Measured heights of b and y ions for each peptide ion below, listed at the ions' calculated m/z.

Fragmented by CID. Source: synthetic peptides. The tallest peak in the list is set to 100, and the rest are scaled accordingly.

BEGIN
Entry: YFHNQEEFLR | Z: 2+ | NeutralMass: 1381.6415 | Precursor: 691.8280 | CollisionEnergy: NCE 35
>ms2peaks
288.203,1% (y2)
435.271,7% (y3)
448.198,12% (b3)
536.762,100% (y8^2+)
562.241,5% (b4)
564.314,8% (y4)
610.296,14% (y9^2+)
819.342,5% (b6)
821.415,14% (y6)
935.458,43% (y7)
948.385,4% (b7)
1072.517,12% (y8)
1095.453,2% (b8)
1208.537,4% (b9)
END

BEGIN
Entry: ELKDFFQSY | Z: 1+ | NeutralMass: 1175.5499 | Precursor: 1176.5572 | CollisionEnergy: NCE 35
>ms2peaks
371.229,2% (b3)
397.172,3% (y3)
486.256,10% (b4)
544.240,2% (y4)
633.324,37% (b5)
691.309,9% (y5)
780.393,58% (b6)
806.336,6% (y6)
908.451,77% (b7)
934.430,74% (y7)
995.483,100% (b8)
1047.515,38% (y8)
END

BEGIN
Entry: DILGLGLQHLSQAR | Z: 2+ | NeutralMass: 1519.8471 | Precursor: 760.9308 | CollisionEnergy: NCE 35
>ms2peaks
229.118,3% (b2)
246.156,3% (y2)
342.202,3% (b3)
374.215,6% (y3)
399.224,20% (b4)
461.247,42% (y4)
476.770,2% (y8^2+)
505.281,17% (y9^2+)
512.308,6% (b5)
561.823,19% (y10^2+)
569.329,8% (b6)
574.331,34% (y5)
590.333,56% (y11^2+)
638.356,8% (b12^2+)
646.875,82% (y12^2+)
682.413,8% (b7)
703.417,36% (y13^2+)
711.390,61% (y6)
810.472,4% (b8)
839.448,49% (y7)
947.531,32% (b9)
952.532,23% (y8)
1009.554,100% (y9)
1060.615,27% (b10)
1122.638,11% (y10)
1147.647,7% (b11)
1179.659,27% (y11)
1275.706,5% (b12)
1292.743,5% (y12)
1346.743,7% (b13)
END